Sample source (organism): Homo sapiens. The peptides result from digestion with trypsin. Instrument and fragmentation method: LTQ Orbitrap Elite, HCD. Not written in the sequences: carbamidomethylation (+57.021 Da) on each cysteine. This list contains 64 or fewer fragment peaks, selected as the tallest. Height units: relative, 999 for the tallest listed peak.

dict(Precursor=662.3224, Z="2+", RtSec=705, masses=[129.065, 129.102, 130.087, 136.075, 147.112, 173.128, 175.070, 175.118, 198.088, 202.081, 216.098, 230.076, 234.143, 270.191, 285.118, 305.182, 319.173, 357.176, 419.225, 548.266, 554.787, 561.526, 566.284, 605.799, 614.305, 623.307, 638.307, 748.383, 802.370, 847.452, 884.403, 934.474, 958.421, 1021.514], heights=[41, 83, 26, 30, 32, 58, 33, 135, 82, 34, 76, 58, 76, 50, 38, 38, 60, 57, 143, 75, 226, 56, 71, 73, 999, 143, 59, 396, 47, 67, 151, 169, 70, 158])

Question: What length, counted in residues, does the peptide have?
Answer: Residue count: 13.

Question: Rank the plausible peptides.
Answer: SSQSSVTVENASK
Estimated probability: 99%

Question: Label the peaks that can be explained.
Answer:
ion	m/z
y1	147.112
y2	234.143
y3	305.182
y4	419.225
y5	548.266
y7	748.383
y8	847.452
y9	934.474
y10	1021.514
b2	175.070
y1-H2O	129.102
y1-NH3	130.087
y11-H2O(2+)	566.284
b3-H2O	285.118

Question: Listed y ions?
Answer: y1, y2, y3, y4, y5, y7, y8, y9 and y10.

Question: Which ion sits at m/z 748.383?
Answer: The identity of the m/z 748.383 peak is y7: the last 7 residues (TVENASK), charge 1+.